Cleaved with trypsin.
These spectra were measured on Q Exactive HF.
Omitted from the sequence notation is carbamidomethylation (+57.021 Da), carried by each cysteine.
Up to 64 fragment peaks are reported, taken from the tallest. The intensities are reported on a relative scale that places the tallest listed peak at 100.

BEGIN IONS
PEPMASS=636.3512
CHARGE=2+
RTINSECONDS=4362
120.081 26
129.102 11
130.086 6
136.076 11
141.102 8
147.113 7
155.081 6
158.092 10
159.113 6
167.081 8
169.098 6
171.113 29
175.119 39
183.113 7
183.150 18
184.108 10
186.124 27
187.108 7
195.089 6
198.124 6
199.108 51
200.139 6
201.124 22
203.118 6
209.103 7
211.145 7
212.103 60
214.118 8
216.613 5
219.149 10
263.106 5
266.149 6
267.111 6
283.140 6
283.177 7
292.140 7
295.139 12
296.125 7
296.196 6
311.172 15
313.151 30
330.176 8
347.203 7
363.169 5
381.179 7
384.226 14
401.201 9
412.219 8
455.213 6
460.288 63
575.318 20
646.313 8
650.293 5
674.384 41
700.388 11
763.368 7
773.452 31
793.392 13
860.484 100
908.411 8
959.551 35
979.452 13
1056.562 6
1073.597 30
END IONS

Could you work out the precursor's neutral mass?
1270.688 Da, from (m/z − 1.00728) × 2.

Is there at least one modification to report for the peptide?
No, there is none to report.

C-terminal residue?
Arginine, written R.

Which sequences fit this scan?
TPNVSVVDLTAR
Estimated probability: 99%

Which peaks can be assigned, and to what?
158.092 [y1-NH3]; 159.113 [int(VS-CO)]; 169.098 [int(VS-H2O)]; 171.113 [a2]; 175.119 [y1]; 184.108 [int(PN-CO)]; 186.124 [int(NV-CO)]; 187.108 [int(VS)]; 199.108 [b2]; 212.103 [int(PN)]; 214.118 [int(NV)]; 295.139 [b3-H2O]; 296.125 [b3-NH3]; 311.172 [int(PNV)]; 313.151 [b3]; 330.176 [y3-NH3]; 347.203 [y3]; 384.226 [a4]; 401.201 [int(SVVD)]; 412.219 [b4]; 460.288 [y4]; 575.318 [y5]; 674.384 [y6]; 773.452 [y7]; 860.484 [y8]; 959.551 [y9]; 1056.562 [y10-NH3]; 1073.597 [y10]

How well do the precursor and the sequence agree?
The expected m/z is 636.3513, making the error -0.2 ppm.

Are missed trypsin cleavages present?
No site was missed.

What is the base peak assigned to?
You are looking at y8 at m/z 860.484, which corresponds to the last 8 residues (SVVDLTAR), charge 1+.